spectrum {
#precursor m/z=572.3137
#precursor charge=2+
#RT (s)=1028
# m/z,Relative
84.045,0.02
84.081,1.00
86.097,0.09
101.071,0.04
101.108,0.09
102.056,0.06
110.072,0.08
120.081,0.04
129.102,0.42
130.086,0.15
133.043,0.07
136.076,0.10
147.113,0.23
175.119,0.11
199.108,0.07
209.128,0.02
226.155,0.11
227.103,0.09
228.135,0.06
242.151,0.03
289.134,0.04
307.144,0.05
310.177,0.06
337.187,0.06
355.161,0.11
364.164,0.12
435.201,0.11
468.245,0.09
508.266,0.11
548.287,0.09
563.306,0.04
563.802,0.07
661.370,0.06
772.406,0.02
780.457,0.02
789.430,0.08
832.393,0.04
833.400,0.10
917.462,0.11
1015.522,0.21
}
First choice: KPEQILAGC(cam)K [confident]
Modifications: carbamidomethylation on C9
Formula: C49H86N14O15S
Theoretical neutral mass: 1142.6118 Da
Error: +0.9 ppm
Share of listed intensity explained: 81%
Bond coverage: 9 of 9
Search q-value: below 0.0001
Protein match: Phosphate transport regulator (MXAN_2281, Q1DA21)
Position in protein: 137-146
Order not fixed by the main ion series: none
Peak labels: 84.05 (imm E-H2O); 84.08 (imm K-NH3); 86.10 (imm L/I); 101.07 (imm Q); 101.11 (a1); 102.06 (imm E); 129.10 (y1-H2O); 130.09 (y1-NH3); 133.04 (imm C(cam)); 147.11 (y1); 209.13 (b2-NH3); 226.16 (b2); 242.15 (internal LAG); 289.13 (y2-H2O); 307.14 (y2); 337.19 (b3-H2O); 355.16 (internal PEQ); 364.16 (y3); 435.20 (y4); 468.25 (internal PEQI); 508.27 (y9++); 548.29 (y5); 563.31 (precursor-H2O++); 563.80 (precursor-NH3++); 661.37 (y6); 772.41 (y7-NH3); 780.46 (b7); 789.43 (y7); 1015.52 (y9)

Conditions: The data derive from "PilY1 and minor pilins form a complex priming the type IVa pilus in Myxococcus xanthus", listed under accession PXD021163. Organism of origin: Myxococcus xanthus DK 1622. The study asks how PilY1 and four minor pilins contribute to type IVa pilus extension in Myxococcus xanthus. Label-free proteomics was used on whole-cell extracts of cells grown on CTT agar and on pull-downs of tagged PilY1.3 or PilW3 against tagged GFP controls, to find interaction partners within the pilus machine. Sample details: strain: DK1622 derivative. enzyme=trypsin. Acquisition instrument: Q Exactive.